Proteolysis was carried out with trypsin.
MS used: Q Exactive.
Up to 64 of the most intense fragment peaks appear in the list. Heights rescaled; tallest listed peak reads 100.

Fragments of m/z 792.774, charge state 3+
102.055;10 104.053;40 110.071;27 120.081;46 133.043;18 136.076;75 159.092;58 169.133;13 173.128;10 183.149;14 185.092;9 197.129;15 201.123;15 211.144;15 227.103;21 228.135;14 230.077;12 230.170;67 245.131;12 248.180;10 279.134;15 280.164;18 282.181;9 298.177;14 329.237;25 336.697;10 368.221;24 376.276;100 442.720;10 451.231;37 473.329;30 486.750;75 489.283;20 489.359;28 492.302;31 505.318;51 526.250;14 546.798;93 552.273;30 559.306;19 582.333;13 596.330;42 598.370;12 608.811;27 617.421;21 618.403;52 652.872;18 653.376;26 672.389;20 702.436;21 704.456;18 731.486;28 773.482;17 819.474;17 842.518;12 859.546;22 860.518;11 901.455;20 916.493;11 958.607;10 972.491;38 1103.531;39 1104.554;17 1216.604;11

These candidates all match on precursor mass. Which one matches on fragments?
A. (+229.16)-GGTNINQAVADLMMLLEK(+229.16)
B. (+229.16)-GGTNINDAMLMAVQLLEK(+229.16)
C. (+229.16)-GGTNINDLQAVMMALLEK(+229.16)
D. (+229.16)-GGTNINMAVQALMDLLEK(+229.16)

The answer is B, (+229.16)-GGTNINDAMLMAVQLLEK(+229.16). Matches among the b and y ions: 6 for A, 12 for B, 8 for C and 7 for D.

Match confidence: very strong, 99%
Fragment matches:
102.06	imm. E
104.05	imm. M
230.17	cleaved tag
376.28	y1
505.32	y2
559.31	b4
618.40	y3
672.39	b5
731.49	y4
842.52	y5-17
859.55	y5
901.46	b7
958.61	y6
972.49	b8
1103.53	b9
1216.60	b10